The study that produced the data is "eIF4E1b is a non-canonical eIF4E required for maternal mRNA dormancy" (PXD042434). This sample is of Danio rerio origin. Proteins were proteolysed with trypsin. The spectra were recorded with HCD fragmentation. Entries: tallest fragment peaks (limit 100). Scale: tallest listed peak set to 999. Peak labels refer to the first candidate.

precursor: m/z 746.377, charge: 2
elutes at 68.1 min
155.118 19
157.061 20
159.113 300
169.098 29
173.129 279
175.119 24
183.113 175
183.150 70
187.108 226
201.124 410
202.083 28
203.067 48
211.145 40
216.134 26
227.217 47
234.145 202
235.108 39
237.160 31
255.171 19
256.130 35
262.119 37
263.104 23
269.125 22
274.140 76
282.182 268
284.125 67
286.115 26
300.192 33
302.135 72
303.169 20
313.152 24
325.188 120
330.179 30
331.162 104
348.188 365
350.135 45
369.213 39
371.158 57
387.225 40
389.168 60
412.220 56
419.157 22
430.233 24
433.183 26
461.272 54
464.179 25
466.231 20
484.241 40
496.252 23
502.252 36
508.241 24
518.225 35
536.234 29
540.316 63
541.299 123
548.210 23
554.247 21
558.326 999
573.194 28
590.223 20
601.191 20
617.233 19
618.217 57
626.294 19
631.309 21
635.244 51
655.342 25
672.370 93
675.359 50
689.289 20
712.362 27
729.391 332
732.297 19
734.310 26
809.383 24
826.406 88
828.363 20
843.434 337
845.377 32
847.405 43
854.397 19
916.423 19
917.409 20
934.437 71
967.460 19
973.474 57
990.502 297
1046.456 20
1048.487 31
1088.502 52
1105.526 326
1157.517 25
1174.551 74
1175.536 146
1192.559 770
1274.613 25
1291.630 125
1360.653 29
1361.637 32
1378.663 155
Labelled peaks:
234.145,y_2 +SK
348.188,y_3 +N
461.272,y_4 +I
558.326,y_5 +P
672.370,y_6 +N
729.391,y_7 +G
843.434,y_8 +N
990.502,y_9 +F
1105.526,y_10 +D
1192.559,y_11 +S
1291.630,y_12 +V
1378.663,y_13 +S
201.124,b_2 +IS
300.192,b_3 +V
387.225,b_4 +S
502.252,b_5 +D
934.437,b_9
216.134,y_2-18
330.179,y_3-18
331.162,y_3-17
540.316,y_5-18
541.299,y_5-17
655.342,y_6-17
712.362,y_7-17
826.406,y_8-17
973.474,y_9-17
1088.502,y_10-17
1174.551,y_11-18
1175.536,y_11-17
1274.613,y_12-17
1360.653,y_13-18
1361.637,y_13-17
183.113,b_2-18
282.182,b_3-18
369.213,b_4-18
484.241,b_5-18
631.309,b_6-18
916.423,b_9-18
917.409,b_9-17
173.129,a_2
159.113,internal-SV-28
169.098,internal-SV-18
183.150,internal-PI-28
187.108,internal-SV
202.083,internal-NS
203.067,internal-SD
211.145,internal-PI
235.108,internal-DF-28
256.130,internal-SVS-18
262.119,internal-FN
263.104,internal-DF
269.125,internal-GNP
274.140,internal-SVS
284.125,internal-VSD-18
286.115,internal-NGN
302.135,internal-VSD
325.188,internal-NPI
350.135,internal-SDF
389.168,internal-SVSD
412.220,internal-PINS
433.183,internal-FNGN
464.179,internal-SDFN
First choice: ISVSDFNGNPINSK (prob. 99%)
Mods: none
Calculated monoisotopic mass: 1490.7365 Da
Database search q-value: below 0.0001
Source protein: Uncharacterized protein LOC100101650 precursor (a2m3b, F1QIP9)
Location: 385-398
Taxon: Danio rerio
Precursor neutral mass: 1490.739 Da
Residues whose order the peaks leave open: S13-K14